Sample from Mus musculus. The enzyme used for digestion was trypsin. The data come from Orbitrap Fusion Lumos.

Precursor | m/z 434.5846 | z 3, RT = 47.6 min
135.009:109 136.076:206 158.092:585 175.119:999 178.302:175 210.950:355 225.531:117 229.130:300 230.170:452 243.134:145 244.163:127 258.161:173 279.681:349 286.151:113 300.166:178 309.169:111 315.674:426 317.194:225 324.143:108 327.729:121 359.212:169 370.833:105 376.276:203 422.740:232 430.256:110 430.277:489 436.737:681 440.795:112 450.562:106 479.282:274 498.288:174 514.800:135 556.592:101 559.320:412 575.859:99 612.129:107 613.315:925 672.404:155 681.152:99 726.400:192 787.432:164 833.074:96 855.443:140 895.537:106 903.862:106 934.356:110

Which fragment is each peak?
  175.119 y1 +R
  317.194 y3 +AA
  430.277 y4 +L
  559.320 y5 +E
  672.404 y6 +L
  787.432 y7 +D
  359.212 b1 +(tmt)-E
  258.161 b2++ +R
  315.674 b3++ +D
  436.737 b5++ +LE
  158.092 y1-NH3
  229.130 y2-NH3
  300.166 y3-NH3
  498.288 b2-NH3
  613.315 b3-NH3
  726.400 b4-NH3
  855.443 b5-NH3
  243.134 int. LE
  230.170 tag ion

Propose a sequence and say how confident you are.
{"(tmt)-ERDLELAAR": "99%"}

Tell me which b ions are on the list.
b1, b2, b3 and b5.

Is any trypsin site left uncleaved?
1, C-terminal to R2.

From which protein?
Trafficking kinesin-binding protein 1 (Trak1, Q6PD31), residues 122 to 130; it is shared, with other genes numbering 1.